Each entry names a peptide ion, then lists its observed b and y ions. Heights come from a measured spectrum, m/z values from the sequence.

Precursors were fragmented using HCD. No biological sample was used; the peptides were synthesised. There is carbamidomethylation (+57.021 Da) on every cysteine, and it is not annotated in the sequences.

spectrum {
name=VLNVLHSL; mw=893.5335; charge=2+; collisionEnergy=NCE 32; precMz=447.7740
picco 110.071 int. 47 = immonium H
picco 132.102 int. 13 = y1
picco 213.160 int. 39 = b2
picco 219.134 int. 8 = y2
picco 327.203 int. 34 = b3
picco 341.698 int. 1 = y6++
picco 356.193 int. 100 = y3
picco 426.271 int. 3 = b4
picco 469.277 int. 32 = y4
picco 568.345 int. 18 = y5
picco 682.388 int. 70 = y6
picco 795.472 int. 24 = y7
}

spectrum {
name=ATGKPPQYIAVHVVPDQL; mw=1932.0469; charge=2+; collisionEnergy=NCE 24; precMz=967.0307
picco 260.160 int. 7 = y2
picco 358.208 int. 18 = b4
picco 375.187 int. 3 = y3
picco 472.240 int. 100 = y4
picco 571.309 int. 20 = y5
picco 632.346 int. 8 = b12++
picco 670.377 int. 3 = y6
picco 680.373 int. 3 = b7
picco 681.880 int. 13 = b13++
picco 731.414 int. 27 = b14++
picco 779.941 int. 3 = b15++
picco 788.430 int. 58 = y14++
picco 807.436 int. 11 = y7
picco 837.454 int. 16 = b16++
picco 843.436 int. 4 = b8
picco 852.478 int. 3 = y15++
picco 880.988 int. 7 = y16++
picco 901.483 int. 15 = b17++
picco 906.504 int. 5 = y8
picco 931.512 int. 2 = y17++
picco 956.520 int. 6 = b9
picco 977.541 int. 7 = y9
picco 1027.557 int. 3 = b10
picco 1090.625 int. 2 = y10
picco 1126.625 int. 12 = b11
picco 1253.689 int. 2 = y11
picco 1263.684 int. 7 = b12
picco 1362.753 int. 14 = b13
picco 1461.821 int. 60 = b14
picco 1478.800 int. 7 = y13
picco 1575.853 int. 51 = y14
picco 1673.901 int. 1 = b16
}

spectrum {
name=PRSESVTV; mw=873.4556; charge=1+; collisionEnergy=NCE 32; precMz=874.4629
picco 254.161 int. 100 = b2
picco 470.236 int. 83 = b4
picco 557.268 int. 24 = b5
picco 621.309 int. 59 = y6
picco 656.336 int. 40 = b6
picco 757.384 int. 55 = b7
}